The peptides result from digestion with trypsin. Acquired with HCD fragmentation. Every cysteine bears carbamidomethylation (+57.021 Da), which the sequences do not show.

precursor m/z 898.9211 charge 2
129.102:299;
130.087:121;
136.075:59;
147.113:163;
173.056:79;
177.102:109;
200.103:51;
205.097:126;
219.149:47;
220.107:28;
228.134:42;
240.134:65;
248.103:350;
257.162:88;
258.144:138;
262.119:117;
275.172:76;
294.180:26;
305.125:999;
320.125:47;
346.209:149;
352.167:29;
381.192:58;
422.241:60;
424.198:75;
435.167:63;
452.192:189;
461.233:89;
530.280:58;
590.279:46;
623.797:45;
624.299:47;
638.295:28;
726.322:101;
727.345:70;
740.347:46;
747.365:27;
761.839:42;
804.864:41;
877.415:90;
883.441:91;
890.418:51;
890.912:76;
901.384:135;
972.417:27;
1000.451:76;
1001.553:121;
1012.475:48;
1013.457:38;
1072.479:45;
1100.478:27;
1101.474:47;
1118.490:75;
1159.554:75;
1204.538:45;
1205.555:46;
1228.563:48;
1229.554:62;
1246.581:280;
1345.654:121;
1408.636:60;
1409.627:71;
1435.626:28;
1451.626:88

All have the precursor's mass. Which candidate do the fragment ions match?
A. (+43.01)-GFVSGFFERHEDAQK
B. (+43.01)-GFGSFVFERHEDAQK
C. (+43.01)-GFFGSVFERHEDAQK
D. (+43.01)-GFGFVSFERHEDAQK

D, i.e. (+43.01)-GFGFVSFERHEDAQK. Matched b and y fragment ions: 14 for A, 15 for B, 16 for C and 19 for D.

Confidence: 0.99
Peak labels:
129.102	y1-H2O
130.087	y1-NH3
147.113	y1
177.102	internal FG-CO
200.103	internal AQ
205.097	internal FG
220.107	a2
248.103	b2
257.162	y2-H2O
258.144	y2-NH3
275.172	y2
305.125	b3
346.209	y3
352.167	internal FGF
424.198	a4
452.192	b4
461.233	y4
590.279	y5
623.797	y10 2+
624.299	y10 2+ isotope
638.295	b6
726.322	b12 2+
727.345	y6
761.839	b13 2+
883.441	y7
890.418	precursor-NH3 2+
1012.475	y8
1159.554	y9
1228.563	y10-H2O
1229.554	y10-NH3
1246.581	y10
1345.654	y11
1451.626	b12